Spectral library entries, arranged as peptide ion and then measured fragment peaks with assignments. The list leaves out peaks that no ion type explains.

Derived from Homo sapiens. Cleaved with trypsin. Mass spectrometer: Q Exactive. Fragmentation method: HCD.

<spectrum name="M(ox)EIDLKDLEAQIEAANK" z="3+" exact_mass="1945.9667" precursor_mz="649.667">
<mz>101.072 102.056 129.103 130.087 147.113 213.088 244.130 249.091 259.075 261.157 277.087 326.172 332.195 378.209 390.169 403.231 505.198 514.266 532.274 645.359 756.393 773.415 844.458 973.499 1201.608</mz>
<intensity>29 28 100 19 31 11 16 40 17 43 40 17 25 10 27 39 20 12 47 43 17 16 27 13 12</intensity>
<ann>"imm Q" "imm E" "y1-18" "y1-17" "y1" "b2-64" "y2-17" "a2" "b2-18" "y2" "b2" "b3-64" "y3" "y7-18^2" "b3" "y4" "b4" "y5-18" "y5" "y6" "y7-17" "y7" "y8" "y9" "y11"</ann>
</spectrum>
Conf.: high, 99%